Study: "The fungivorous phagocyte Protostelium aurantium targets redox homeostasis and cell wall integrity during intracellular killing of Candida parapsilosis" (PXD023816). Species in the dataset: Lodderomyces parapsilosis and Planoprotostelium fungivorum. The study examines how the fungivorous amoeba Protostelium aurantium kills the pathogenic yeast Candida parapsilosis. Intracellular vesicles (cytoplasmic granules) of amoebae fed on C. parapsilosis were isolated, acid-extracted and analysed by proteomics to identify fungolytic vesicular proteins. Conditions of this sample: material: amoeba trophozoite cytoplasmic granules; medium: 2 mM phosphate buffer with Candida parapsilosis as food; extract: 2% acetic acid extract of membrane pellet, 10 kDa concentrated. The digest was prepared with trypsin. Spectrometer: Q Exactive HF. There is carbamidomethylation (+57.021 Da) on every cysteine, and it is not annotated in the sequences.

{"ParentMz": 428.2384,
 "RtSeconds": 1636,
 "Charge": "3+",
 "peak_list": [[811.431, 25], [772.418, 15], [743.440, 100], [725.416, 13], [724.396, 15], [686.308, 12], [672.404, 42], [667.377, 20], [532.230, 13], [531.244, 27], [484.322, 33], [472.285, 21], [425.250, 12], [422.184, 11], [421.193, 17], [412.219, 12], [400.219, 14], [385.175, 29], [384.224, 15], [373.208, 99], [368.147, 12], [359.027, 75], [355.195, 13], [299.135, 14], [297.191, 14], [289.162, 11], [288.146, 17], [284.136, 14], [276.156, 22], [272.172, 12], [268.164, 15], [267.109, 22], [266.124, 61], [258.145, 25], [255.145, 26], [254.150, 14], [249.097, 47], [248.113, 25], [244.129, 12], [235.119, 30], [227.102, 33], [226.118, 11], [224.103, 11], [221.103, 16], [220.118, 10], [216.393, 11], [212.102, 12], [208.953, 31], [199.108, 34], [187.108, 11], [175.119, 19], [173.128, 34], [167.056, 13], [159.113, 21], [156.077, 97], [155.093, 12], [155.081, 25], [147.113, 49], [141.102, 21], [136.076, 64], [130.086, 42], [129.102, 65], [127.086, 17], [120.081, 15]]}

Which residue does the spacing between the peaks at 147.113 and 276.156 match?
For a gap of 129.043, the match is glutamate (E), with residue mass 129.043.

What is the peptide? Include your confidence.
VSGPGIKDGVPEK (confidence 99%)

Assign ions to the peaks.
y1-H2O = 129.10, y1-NH3 = 130.09, y1 = 147.11, a2 = 159.11, b2 = 187.11, int GPG = 212.10, b3-H2O = 226.12, b3 = 244.13, int GVP = 254.15, y2-H2O = 258.15, int PGI = 268.16, y2 = 276.16, int SGPG = 299.14, y3-H2O = 355.20, y3 = 373.21, int KDGV = 400.22, y7 = 772.42, b9 = 811.43

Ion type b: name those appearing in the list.
b2, b3 and b9.

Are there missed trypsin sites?
Missed sites: 1, after K7.

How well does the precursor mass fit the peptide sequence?
Calc. m/z 428.2382, error +0.4 ppm.

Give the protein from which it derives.
Calponin-homology (CH) domain-containing protein (PROFUN_04164, A0A2P6NVT1, Planoprotostelium fungivorum), residues 768 to 780.